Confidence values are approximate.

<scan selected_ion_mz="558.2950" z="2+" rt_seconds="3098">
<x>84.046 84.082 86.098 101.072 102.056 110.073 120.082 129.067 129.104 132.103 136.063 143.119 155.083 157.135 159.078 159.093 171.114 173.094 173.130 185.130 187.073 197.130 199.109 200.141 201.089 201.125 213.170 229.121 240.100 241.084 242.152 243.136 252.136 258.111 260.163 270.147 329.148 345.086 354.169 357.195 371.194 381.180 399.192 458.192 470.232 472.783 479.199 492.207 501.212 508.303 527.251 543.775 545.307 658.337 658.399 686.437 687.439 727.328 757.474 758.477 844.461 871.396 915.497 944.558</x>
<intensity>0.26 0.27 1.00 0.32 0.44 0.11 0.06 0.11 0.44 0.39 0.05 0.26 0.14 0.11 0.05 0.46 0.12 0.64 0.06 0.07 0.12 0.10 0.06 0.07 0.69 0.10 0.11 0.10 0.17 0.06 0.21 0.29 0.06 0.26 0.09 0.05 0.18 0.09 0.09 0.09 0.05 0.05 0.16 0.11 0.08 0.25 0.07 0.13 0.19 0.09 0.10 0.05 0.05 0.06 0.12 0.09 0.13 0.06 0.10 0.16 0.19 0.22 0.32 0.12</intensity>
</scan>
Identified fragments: 84.05 [Imm-E-H2O]; 86.10 [Imm-L/I]; 101.07 [Imm-Q]; 102.06 [Imm-E]; 132.10 [y1]; 173.09 [a2]; 201.09 [b2]; 240.10 [EAG-H2O internal]; 242.15 [y2-H2O]; 243.14 [y2-NH3]; 258.11 [EAG internal]; 260.16 [y2]; 329.15 [b4]; 371.19 [y3-H2O]; 458.19 [b5]; 545.31 [y4]; 658.40 [y5]; 844.46 [y7]; 915.50 [y8]
Top candidate: AEAGELREQL, probability 99%
Modifications: none
Elemental formula: C46H78N14O18
From protein: Protein bicaudal D homolog 2 (BICD2, Q8TD16)
Taxon: Homo sapiens
Neutral mass: 1114.575 Da

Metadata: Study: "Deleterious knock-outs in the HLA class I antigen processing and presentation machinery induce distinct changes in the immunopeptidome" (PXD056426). The sample material stems from Homo sapiens. Sample details: strain: HAP1; material: cultured cells; extract: HLA class I immunopeptides (W6/32 immunoprecipitation). Peptides analyzed as is, no protease digest. Instrument and fragmentation method: Q Exactive HF, HCD.